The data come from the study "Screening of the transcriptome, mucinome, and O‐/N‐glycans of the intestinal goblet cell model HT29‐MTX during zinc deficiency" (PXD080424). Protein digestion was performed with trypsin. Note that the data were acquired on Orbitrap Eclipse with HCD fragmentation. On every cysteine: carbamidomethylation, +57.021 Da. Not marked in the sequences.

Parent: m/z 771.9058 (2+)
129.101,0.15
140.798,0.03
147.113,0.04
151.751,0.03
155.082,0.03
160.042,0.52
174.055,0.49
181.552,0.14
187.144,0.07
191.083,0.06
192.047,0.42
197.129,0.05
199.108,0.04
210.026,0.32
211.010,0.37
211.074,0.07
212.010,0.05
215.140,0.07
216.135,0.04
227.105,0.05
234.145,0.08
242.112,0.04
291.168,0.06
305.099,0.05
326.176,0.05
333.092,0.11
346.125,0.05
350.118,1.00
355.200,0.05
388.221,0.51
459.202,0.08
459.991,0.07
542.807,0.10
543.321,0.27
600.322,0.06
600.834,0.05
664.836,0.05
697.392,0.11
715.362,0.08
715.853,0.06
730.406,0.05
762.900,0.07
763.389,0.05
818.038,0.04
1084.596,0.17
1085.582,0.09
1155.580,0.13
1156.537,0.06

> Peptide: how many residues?
It has 14 residues.

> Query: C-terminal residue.
The residue is lysine (K).

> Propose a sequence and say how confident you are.
LTEDPEKQTLPGSK
How sure: very strong, 99%

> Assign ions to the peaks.
y1-18 at 129.10, y1 at 147.11, a2 at 187.14, b2-18 at 197.13, b2 at 215.14, y2-18 at 216.14, y2 at 234.15, internal PGS at 242.11, y3 at 291.17, b3-18 at 326.18, internal TED at 346.13, internal PEK at 355.20, y4 at 388.22, b4 at 459.20, y10^2 at 542.81, y11^2 at 600.32, y12^2 at 664.84, internal PEKQTL at 697.39, y13^2 at 715.36, y7 at 730.41, parent-18^2 at 762.90, parent-17^2 at 763.39, y10 at 1084.60, b10 at 1155.58

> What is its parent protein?
Nicotinate phosphoribosyltransferase (NAPRT, Q6XQN6), residues 408 to 421.